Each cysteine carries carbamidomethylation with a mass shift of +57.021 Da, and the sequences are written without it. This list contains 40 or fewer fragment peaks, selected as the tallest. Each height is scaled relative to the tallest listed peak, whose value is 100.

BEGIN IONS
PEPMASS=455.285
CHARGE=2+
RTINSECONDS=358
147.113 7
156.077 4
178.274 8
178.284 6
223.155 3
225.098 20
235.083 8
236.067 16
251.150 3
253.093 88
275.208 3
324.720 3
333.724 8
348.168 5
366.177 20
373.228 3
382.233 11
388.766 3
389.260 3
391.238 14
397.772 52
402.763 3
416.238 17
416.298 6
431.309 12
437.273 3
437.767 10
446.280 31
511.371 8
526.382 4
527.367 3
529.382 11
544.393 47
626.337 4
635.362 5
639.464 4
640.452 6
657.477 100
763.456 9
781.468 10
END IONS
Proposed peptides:
* DHLIRKK [0.99]
Modifications: none | Chemical formula: C40H72N14O10 | Theoretical neutral mass: 908.5556 Da | Bond coverage: 6 of 6 | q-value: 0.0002
What each peak is:
* 147.113 = y1
* 223.155 = internal HL-CO
* 225.098 = a2
* 235.083 = b2-H2O
* 251.150 = internal HL
* 253.093 = b2
* 275.208 = y2
* 348.168 = b3-H2O
* 366.177 = b3
* 373.228 = b6-H2O 2+
* 382.233 = b6 2+
* 389.260 = y6-NH3 2+
* 397.772 = y6 2+
* 431.309 = y3
* 446.280 = p-H2O 2+
* 511.371 = internal LIRK
* 526.382 = y4-H2O
* 527.367 = y4-NH3
* 544.393 = y4
* 635.362 = b5
* 640.452 = y5-NH3
* 657.477 = y5
* 763.456 = b6

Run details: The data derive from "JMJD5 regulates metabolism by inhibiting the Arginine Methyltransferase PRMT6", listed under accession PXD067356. Species listed for the study: Homo sapiens and Mus musculus. Sample conditions: genotype: JMJD5 catalytically dead mutant. Digestion enzyme: trypsin. Fragmentation by HCD; spectra measured on Orbitrap Fusion Lumos.